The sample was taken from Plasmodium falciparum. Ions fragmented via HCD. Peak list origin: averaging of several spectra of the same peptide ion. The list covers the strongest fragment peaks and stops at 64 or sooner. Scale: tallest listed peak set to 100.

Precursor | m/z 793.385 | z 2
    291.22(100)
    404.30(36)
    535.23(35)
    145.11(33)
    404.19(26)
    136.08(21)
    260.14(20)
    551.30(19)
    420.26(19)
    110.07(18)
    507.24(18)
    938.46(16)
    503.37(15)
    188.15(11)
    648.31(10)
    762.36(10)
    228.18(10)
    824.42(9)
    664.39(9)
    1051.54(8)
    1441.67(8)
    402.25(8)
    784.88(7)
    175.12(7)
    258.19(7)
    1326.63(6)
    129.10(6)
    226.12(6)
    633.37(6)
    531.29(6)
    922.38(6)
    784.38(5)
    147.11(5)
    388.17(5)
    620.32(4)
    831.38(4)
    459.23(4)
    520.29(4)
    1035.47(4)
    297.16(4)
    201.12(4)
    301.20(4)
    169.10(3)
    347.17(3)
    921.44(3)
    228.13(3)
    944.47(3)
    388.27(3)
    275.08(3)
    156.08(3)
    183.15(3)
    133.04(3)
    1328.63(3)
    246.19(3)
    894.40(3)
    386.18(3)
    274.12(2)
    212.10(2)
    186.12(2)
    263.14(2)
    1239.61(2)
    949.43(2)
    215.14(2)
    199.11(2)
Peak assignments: immonium C(cam) at 133.04, intact tag at 145.11, int. IN at 228.13, b1 at 260.14, int. C[+57.0215]L at 274.12, int. NC[+57.0215] at 275.08, y1 at 291.22, b2 at 347.17, b3-H2O at 386.18, int. INC[+57.0215] at 388.17, y2-H2O at 402.25, b3 at 404.19, y2 at 420.26, a4 at 507.24, b4 at 535.23, y3 at 551.30, a5 at 620.32, b5 at 648.31, y4 at 664.39, b6 at 762.36, p-H2O^2+ at 784.38, p-NH3^2+ at 784.88, y5 at 824.42, a7 at 894.40, y6-NH3 at 921.44, b7 at 922.38, y6 at 938.46, b8 at 1035.47, y7 at 1051.54, y9 at 1239.61, y10 at 1326.63
Peptide matches:
* [+144.1021]-DSGMINC[+57.0215]LMEK[+144.1021], probability 99%
Cleavages seen: 10 of 10